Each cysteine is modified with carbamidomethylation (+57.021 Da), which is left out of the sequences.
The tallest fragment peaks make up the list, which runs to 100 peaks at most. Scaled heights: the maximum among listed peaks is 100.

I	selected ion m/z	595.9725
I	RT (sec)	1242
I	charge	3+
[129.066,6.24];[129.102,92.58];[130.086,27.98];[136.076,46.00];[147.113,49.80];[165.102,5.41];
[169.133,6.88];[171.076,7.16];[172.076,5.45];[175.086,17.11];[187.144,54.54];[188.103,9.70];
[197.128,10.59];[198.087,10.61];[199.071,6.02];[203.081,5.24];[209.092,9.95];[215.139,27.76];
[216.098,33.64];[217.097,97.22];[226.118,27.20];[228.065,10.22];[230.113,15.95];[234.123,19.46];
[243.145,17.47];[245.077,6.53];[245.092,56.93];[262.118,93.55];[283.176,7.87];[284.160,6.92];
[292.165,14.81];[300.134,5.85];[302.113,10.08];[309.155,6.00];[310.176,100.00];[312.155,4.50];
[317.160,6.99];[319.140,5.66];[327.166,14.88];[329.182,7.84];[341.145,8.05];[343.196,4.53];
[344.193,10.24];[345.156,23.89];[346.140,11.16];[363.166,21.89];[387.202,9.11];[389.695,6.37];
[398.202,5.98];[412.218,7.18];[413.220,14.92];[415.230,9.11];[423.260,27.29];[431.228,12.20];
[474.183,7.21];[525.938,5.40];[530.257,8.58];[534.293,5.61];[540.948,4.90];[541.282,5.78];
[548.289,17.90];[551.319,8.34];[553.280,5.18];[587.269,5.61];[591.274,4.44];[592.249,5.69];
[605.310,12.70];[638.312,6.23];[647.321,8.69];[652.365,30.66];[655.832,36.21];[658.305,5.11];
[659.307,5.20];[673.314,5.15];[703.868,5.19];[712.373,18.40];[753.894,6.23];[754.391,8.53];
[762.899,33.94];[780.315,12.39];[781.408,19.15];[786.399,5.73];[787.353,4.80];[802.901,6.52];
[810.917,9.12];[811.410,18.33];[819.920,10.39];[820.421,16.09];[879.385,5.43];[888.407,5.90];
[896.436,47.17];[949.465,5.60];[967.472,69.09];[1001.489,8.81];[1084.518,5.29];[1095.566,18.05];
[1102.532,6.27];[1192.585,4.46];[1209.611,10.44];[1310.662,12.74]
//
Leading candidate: FNTLTNKADETQIYK
ID confidence: 0.99
PTMs: none
Formula: C79H124N20O27
Monoisotopic mass: 1784.8945 Da
Bonds covered: 14 of 14
From protein: Glutamine synthetase (glnA, B6EGQ9)
Neutral mass: 1784.896 Da
Stretches of unproven order: none
Peak annotations: y1-H2O 129.10, y1-NH3 130.09, Y immonium 136.08, y1 147.11, internal TL-CO 187.14, internal NT-CO 188.10, internal TL-H2O 197.13, internal NT-H2O 198.09, internal TL 215.14, internal NT 216.10, internal TQ 230.11, a2 234.12, internal NK 243.15, internal DE 245.08, b2-NH3 245.09, b2 262.12, y2-H2O 292.17, y2 310.18, internal NTL 329.18, internal TQI 343.20, internal TNK 344.19, b3-H2O 345.16, b3-NH3 346.14, b3 363.17, internal TNKA 415.23, y3 423.26, internal DETQ 474.18, y4-NH3 534.29, y9++ 548.29, y4 551.32, y10++ 605.31, y11-NH3++ 647.32, y5 652.37, y11++ 655.83, y12-NH3++ 703.87, y12++ 712.37, y13-H2O++ 753.89, y13-NH3++ 754.39, y13++ 762.90, y6 781.41, y14-H2O++ 810.92, y14++ 819.92, y14++ M+1 820.42, y7 896.44, y8-H2O 949.47, y8 967.47, y9 1095.57, y10-NH3 1192.59, y10 1209.61, y11 1310.66

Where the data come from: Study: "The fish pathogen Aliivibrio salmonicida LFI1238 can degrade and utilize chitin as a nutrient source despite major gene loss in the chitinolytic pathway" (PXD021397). Source species: Aliivibrio salmonicida LFI1238. The digesting enzyme was trypsin. Fragmentation: HCD; instrument: Q Exactive.